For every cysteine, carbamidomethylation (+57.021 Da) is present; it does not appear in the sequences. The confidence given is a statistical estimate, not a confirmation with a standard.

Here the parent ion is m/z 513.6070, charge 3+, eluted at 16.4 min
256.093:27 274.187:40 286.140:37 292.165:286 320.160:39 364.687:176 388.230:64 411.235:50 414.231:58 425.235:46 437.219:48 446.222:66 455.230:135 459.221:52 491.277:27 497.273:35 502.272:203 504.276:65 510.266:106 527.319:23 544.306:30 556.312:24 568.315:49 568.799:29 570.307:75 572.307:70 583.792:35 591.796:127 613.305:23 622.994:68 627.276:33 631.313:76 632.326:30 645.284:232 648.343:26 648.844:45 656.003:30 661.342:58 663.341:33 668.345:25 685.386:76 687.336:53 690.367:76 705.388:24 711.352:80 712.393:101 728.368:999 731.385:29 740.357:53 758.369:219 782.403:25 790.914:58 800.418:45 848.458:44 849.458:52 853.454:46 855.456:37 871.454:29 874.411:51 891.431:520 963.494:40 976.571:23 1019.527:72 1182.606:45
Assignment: LREELAHWTAQGK
Confidence: 90%
Calculated mass: 1537.8001 Da; Error: -0.6 ppm; Matched intensity: 10%; Source protein: Non-ribosomal peptide synthase (MXAN_4598, Q1D3K7); Position in protein: 1241-1253; Measured neutral mass: 1537.799 Da
Peak assignments: b4-H2O 510.266; b6 712.393; y6 690.367; y5 504.276; b7 849.458; b7++ 425.235; y9-H2O++ 497.273; b9++ 568.799; b11++ 668.345
Probably co-isolated: ADSAKGDIIYKYPENNVR, 4+, precursor 514.01. Ions: y2 274.187; y3 388.230; y4 502.272; y5 631.313; b7 645.284; y6 728.368; b8 758.369; b9 871.454; y7 891.431; y8 1019.527

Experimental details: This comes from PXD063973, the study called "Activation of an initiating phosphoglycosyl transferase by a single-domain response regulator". Origin (species): Myxococcus xanthus DK 1622. Experimental condition: strain: DK1622 background; material: cells. Enzymatic digestion was performed using trypsin. Mass spectrometer Orbitrap Exploris 480, fragmentation HCD.